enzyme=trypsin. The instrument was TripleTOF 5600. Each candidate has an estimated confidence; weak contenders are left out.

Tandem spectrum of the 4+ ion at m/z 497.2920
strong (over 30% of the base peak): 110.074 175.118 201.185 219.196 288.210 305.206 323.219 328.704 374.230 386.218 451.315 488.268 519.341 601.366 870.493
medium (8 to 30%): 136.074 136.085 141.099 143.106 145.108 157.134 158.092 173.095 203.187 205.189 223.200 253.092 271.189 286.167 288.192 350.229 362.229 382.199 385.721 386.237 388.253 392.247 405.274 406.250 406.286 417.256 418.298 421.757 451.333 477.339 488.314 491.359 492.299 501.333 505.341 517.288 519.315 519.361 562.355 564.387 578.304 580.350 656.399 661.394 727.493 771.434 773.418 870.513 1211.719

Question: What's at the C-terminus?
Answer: K = lysine.

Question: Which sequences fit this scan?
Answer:
1. [+304.2054]-TIHDVYLFIEK[+304.2054] (secure)

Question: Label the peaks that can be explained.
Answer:
386.218 b4(2+)
870.493 b5
110.074 imm(H)
451.315 y1
328.704 b3(2+)
519.341 b2
501.333 b2-H2O
517.288 b6(2+)
580.350 y2
136.074 imm(Y)
562.355 y2-H2O
656.399 b3
771.434 b4

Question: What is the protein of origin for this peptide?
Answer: Vitellogenin domain-containing protein (APOB, A0ABI7X5H2), residues 2220 to 2230.

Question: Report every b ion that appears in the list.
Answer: b2, b3, b4, b5 and b6.